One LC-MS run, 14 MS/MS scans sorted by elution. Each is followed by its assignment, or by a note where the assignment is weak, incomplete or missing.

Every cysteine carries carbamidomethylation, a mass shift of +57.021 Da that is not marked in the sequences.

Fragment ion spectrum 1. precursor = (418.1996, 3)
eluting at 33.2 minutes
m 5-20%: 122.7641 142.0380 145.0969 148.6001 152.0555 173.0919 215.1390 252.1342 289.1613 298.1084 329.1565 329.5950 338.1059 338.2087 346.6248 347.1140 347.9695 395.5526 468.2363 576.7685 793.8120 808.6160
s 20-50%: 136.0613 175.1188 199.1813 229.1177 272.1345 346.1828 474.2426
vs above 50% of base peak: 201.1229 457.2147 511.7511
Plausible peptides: none found

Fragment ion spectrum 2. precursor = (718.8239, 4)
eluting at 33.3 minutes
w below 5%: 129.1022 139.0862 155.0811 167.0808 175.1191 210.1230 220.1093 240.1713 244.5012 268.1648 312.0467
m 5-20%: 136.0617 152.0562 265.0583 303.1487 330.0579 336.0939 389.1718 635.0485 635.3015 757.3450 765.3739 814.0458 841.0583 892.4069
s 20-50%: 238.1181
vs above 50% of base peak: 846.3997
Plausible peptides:
  S[Phospho]PAPGLASGDRPPSVSSVHSEGDCNRR (prob. 0.90)
Mods: phosphorylation on S1
Precursor error: -1.9 ppm
Intensity explained: 79%
From protein: Nuclear receptor corepressor 2 (NCOR2, Q9Y618)
Explained peaks:
* 846.3997 = y24(3+)
* 238.1181 = b3-98
* 757.3450 = y21(3+)
* 814.0458 = y23(3+)
* 892.4069 = y16(2+)
* 635.0485 = y24(4+)
* 389.1718 = y6(2+)
* 265.0583 = b2
* 635.3015 = y24(4+) iso1
* 336.0939 = b3
* 303.1487 = y4(2+)
* 175.1191 = y1
* 155.0811 = int PG
* 167.0808 = b2-98
* 268.1648 = int PGL

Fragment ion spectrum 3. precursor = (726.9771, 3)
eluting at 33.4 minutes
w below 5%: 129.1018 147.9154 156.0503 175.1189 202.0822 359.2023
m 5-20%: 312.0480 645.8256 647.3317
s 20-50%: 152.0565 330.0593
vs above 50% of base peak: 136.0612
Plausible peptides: no peptide assigned

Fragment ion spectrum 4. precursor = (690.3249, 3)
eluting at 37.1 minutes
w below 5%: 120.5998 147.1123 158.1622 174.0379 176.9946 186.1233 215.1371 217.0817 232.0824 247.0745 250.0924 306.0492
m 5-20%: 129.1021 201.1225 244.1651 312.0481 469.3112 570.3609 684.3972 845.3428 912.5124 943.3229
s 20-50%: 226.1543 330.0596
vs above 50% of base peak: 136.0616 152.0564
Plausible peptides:
  GKS[Phospho]ESQMDITDINTPKPK (prob. 0.50)
  GKSES[Phospho]QMDITDINTPKPK (prob. 0.35)
Localization is not certain.
From protein: Neprilysin (MME, P08473)
Explained peaks for the first candidate:
* 226.1543 = y2-18
* 129.1021 = y1-18
* 244.1651 = y2
* 684.3972 = y6
* 943.3229 = b8
* 912.5124 = y8
* 469.3112 = y4
* 845.3428 = b8-98
* 570.3609 = y5
* 186.1233 = b2
* 147.1123 = y1

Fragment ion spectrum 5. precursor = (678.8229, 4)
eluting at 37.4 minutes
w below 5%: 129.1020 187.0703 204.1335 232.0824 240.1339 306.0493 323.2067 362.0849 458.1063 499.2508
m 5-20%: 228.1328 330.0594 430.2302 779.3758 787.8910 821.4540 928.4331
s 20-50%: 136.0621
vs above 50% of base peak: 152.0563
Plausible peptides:
  ALAPADLM[Oxidation]EHHSGSQGPLLT[Phospho]TGDLGK (prob. 0.20)
  ALAPADLM[Oxidation]EHHSGSQGPLLTT[Phospho]GDLGK (prob. 0.15)
  ALAPADLM[Oxidation]EHHSGS[Phospho]QGPLLTTGDLGK (prob. 0.15)
  ALAPADLM[Oxidation]EHHS[Phospho]GSQGPLLTTGDLGK (prob. 0.10)
Localization is not certain.
Explained peaks for the first candidate:
* 928.4331 = b9
* 499.2508 = y9(2+)
* 129.1020 = y1-18
* 204.1335 = y2

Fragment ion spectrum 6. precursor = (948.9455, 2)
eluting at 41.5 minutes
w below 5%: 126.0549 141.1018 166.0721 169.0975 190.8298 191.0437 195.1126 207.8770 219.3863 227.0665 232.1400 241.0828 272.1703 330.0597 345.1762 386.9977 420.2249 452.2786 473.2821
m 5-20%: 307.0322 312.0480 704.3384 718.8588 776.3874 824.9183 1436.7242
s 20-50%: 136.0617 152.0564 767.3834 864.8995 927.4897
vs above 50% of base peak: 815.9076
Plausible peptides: not identified

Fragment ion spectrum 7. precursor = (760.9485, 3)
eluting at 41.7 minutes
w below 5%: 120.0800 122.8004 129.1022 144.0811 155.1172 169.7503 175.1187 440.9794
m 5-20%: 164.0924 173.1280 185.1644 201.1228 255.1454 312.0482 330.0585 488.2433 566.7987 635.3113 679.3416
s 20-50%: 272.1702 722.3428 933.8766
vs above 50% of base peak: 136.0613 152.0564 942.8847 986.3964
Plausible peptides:
  LSS[Phospho]SDRYSDAS[Phospho]DDSFSEPR (prob. 0.15)
  LSSS[Phospho]DRYSDAS[Phospho]DDSFSEPR (prob. 0.15)
  LSSSDRYS[Phospho]DAS[Phospho]DDSFSEPR (prob. 0.10)
  LSS[Phospho]SDRYS[Phospho]DASDDSFSEPR (prob. 0.10)
Localization is not certain.
Explained peaks for the first candidate:
* 272.1702 = y2
* 722.3428 = y6
* 488.2433 = y4
* 635.3113 = y5
* 173.1280 = a2
* 255.1454 = y2-17
* 201.1228 = b2
* 175.1187 = y1
* 120.0800 = imm(F)

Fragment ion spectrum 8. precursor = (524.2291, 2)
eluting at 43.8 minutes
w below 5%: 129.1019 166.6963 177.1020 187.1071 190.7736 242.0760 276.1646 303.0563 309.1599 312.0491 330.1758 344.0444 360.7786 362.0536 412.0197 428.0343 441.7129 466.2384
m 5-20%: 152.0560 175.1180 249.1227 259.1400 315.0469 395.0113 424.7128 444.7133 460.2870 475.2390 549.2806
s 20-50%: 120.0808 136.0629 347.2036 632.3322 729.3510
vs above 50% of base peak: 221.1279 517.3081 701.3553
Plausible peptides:
  TFS[Phospho]DGLATR (prob. 0.99)
Mods: phosphorylation on S3
Precursor error: +0.2 ppm
Intensity explained: 70%
From protein: Pleckstrin homology-like domain family B member 1 (PHLDB1, Q86UU1)
Explained peaks:
* 701.3553 = y7-98
* 221.1279 = a2
* 517.3081 = y5
* 120.0808 = imm(F)
* 347.2036 = y3
* 632.3322 = y6
* 175.1180 = y1
* 460.2870 = y4
* 424.7128 = y8-98(2+)
* 249.1227 = b2
* 475.2390 = parent-98(2+)
* 259.1400 = y2-17
* 330.1758 = y3-17
* 276.1646 = y2

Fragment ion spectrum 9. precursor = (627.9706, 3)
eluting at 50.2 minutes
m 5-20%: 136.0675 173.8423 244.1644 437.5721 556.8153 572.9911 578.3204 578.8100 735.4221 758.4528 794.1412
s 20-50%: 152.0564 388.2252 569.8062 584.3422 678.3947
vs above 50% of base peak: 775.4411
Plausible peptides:
  [Acetyl]-TSESTS[Phospho]PPVVPPLHSPK (prob. 0.55)
  [Acetyl]-TSES[Phospho]TSPPVVPPLHSPK (prob. 0.10)
  [Acetyl]-TS[Phospho]ESTSPPVVPPLHSPK (prob. 0.10)
  [Acetyl]-TSEST[Phospho]SPPVVPPLHSPK (prob. 0.05)
Localization is not certain.
From protein: Cold shock domain-containing protein C2 (CSDC2, Q9Y534)
Explained peaks for the first candidate:
* 775.4411 = y7
* 388.2252 = y7(2+)
* 678.3947 = y6
* 584.3422 = y11(2+)
* 244.1644 = y2

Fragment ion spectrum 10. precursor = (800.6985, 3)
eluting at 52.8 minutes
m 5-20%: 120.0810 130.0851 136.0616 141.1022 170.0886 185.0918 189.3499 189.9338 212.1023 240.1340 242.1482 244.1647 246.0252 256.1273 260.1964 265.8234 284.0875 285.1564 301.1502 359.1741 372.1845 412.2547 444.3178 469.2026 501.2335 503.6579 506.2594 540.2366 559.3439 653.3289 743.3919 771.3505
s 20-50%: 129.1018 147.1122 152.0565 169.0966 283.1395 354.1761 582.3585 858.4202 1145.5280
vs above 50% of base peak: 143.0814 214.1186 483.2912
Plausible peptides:
  AAAASAAEAGIATTGTEDS[Phospho]DDALLK (prob. 0.99)
Mods: phosphorylation on S19
Precursor error: -0.2 ppm
Intensity explained: 52%
Explained peaks:
* 214.1186 = b3
* 143.0814 = b2
* 1145.5280 = y11-98
* 147.1122 = y1
* 858.4202 = y8-98
* 354.1761 = b5-18
* 129.1018 = y1-18
* 242.1482 = int AGI
* 260.1964 = y2
* 743.3919 = y7-98
* 444.3178 = y4
* 559.3439 = y5
* 285.1564 = b4
* 301.1502 = int AAAS
* 372.1845 = b5
* 130.0851 = y1-17

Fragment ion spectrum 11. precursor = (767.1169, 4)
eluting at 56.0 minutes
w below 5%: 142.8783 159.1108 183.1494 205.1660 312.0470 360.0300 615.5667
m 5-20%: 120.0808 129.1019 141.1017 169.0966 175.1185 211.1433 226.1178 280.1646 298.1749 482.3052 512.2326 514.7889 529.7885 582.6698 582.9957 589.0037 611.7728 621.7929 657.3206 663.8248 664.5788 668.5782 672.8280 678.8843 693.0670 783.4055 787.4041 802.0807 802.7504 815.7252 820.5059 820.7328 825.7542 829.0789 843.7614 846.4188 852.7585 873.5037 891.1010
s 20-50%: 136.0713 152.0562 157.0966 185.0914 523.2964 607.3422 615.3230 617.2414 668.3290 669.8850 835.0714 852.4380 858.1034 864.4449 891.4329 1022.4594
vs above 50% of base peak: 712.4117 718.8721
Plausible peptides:
  SPLPAGPSSCTS[Phospho]PRS[Phospho]PLPAPPRPFLYR (prob. 0.60)
  SPLPAGPS[Phospho]SCTSPRS[Phospho]PLPAPPRPFLYR (prob. 0.10)
  SPLPAGPSS[Phospho]CTSPRS[Phospho]PLPAPPRPFLYR (prob. 0.10)
  SPLPAGPSSCT[Phospho]SPRS[Phospho]PLPAPPRPFLYR (prob. 0.05)
Localization is not certain.
From protein: Isoform 2 of Synaptopodin (SYNPO, Q8N3V7-2)
Explained peaks for the first candidate:
* 712.4117 = y12(2+)
* 185.0914 = b2
* 607.3422 = y10(2+)
* 157.0966 = a2
* 615.3230 = y15(3+)
* 175.1185 = y1
* 298.1749 = b3
* 226.1178 = int PAG
* 873.5037 = y15-98(2+)
* 514.7889 = y8-17(2+)
* 787.4041 = y13-17(2+)
* 280.1646 = b3-18
* 120.0808 = imm(F)

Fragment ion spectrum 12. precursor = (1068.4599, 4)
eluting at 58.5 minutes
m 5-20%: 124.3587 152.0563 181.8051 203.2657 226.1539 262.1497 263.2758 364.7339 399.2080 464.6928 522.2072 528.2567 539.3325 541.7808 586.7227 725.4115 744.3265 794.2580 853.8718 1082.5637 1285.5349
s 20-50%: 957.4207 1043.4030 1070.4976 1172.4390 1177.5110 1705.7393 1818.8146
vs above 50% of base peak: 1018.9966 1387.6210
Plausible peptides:
  RPTLAWLEDSSSCSDIPKLEGDSDDLLEDS[Phospho]DSEEHSR (prob. 0.90)
Mods: phosphorylation on S30
Precursor error: -1.5 ppm
Intensity explained: 48%
From protein: Dual E2 ubiquitin-conjugating enzyme/E3 ubiquitin-protein ligase BIRC6 (BIRC6, Q9NR09)
Explained peaks:
* 1043.4030 = y9-98
* 1172.4390 = y10-98
* 1818.8146 = b16
* 1705.7393 = b15
* 1285.5349 = y11-98
* 1082.5637 = b9
* 744.3265 = y6
* 725.4115 = b6
* 399.2080 = y3
* 464.6928 = y8-98(2+)
* 262.1497 = y2
* 522.2072 = y9-98(2+)
* 528.2567 = y4
* 539.3325 = b5
* 226.1539 = int PK
* 541.7808 = b9(2+)
* 586.7227 = y10-98(2+)

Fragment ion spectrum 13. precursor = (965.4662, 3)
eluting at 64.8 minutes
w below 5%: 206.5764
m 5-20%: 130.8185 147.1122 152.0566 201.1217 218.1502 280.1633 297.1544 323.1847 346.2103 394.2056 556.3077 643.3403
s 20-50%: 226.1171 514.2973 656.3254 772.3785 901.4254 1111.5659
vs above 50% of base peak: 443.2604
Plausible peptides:
  LSAQGQAISVVGSLSSMS[Phospho]PLEEEAPQAK (prob. 0.55)
  LSAQGQAISVVGSLSS[Phospho]MSPLEEEAPQAK (prob. 0.10)
  LSAQGQAISVVGSLS[Phospho]SMSPLEEEAPQAK (prob. 0.10)
  LSAQGQAISVVGS[Phospho]LSSMSPLEEEAPQAK (prob. 0.05)
Localization is not certain.
From protein: Symplekin (SYMPK, Q92797)
Explained peaks for the first candidate:
* 443.2604 = y4
* 1111.5659 = y10
* 901.4254 = y8
* 656.3254 = b7
* 514.2973 = y5
* 772.3785 = y7
* 226.1171 = int PQ
* 297.1544 = int APQ
* 643.3403 = y6
* 218.1502 = y2
* 346.2103 = y3
* 147.1122 = y1
* 201.1217 = b2

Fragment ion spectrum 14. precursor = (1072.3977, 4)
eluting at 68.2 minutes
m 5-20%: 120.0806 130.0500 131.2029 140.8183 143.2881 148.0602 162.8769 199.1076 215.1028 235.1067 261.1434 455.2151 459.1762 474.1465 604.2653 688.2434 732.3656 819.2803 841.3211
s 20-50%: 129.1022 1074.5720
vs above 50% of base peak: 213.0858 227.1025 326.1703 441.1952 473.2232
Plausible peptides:
  FSEMMNNMGGDEDVDLPEVDGADDDSQDS[Phospho]DDEKMPDLE (prob. 0.35)
  FSEMMNNMGGDEDVDLPEVDGADDDS[Phospho]QDSDDEKMPDLE (prob. 0.25)
Localization is not certain.
Explained peaks for the first candidate:
* 473.2232 = y4
* 326.1703 = int DLP
* 441.1952 = int PEVD
* 120.0806 = imm(F)
* 732.3656 = y6
* 148.0602 = y1
* 455.2151 = y4-18
* 261.1434 = y2
* 235.1067 = b2
* 604.2653 = y5
* 130.0500 = y1-18

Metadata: Material from Homo sapiens was analysed. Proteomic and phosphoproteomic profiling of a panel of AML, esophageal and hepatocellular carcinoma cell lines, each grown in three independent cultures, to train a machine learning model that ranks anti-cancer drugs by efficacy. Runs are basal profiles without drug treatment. Experimental condition: material: cancer cell line. Cleavage enzyme: trypsin. Recorded on Q Exactive Plus.